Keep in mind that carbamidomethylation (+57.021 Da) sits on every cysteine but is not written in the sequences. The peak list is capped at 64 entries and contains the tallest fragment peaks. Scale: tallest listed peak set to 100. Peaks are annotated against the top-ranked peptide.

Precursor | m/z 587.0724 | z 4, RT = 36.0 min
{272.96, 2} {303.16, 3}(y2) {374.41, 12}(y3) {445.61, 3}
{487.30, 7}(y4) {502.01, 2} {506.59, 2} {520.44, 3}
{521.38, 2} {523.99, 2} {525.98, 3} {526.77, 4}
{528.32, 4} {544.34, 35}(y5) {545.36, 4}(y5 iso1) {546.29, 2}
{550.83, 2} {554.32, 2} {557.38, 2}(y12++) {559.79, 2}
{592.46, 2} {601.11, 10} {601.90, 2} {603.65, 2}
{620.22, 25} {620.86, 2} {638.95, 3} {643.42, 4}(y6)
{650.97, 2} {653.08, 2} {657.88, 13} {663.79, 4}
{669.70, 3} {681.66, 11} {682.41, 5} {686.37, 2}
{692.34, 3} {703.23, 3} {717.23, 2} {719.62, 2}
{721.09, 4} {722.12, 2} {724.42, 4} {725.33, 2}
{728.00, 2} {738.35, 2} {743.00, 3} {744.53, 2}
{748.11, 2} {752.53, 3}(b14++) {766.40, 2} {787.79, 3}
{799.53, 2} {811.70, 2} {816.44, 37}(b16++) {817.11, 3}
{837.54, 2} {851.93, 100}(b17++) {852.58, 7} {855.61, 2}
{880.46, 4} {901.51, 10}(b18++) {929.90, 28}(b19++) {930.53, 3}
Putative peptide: IAM[Oxidation]GAFDRTRPTVAAGAVGLAQR
Conf.: 0.99
Modifications: oxidation on M3
Elemental formula: C100H169N33O30S
Calculated monoisotopic mass: 2344.2434 Da
Bond coverage: 8 of 22
From protein: Medium-chain specific acyl-CoA dehydrogenase, mitochondrial (Acadm, P45952)
Protein's organism: Mus musculus
Neutral mass: 2344.260 Da
Residues whose order the peaks leave open: I1-P11, T12-A14, A15-G16, Q22-R23

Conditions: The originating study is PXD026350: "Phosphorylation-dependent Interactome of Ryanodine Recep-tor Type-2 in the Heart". The sample originates from Mus musculus. Recorded for this sample: material: heart ventricle lysate. The digestion used trypsin. Acquisition details: instrument LTQ Orbitrap Discovery, fragmentation CID. The fragment scans are low resolution (about ±0.5 m/z).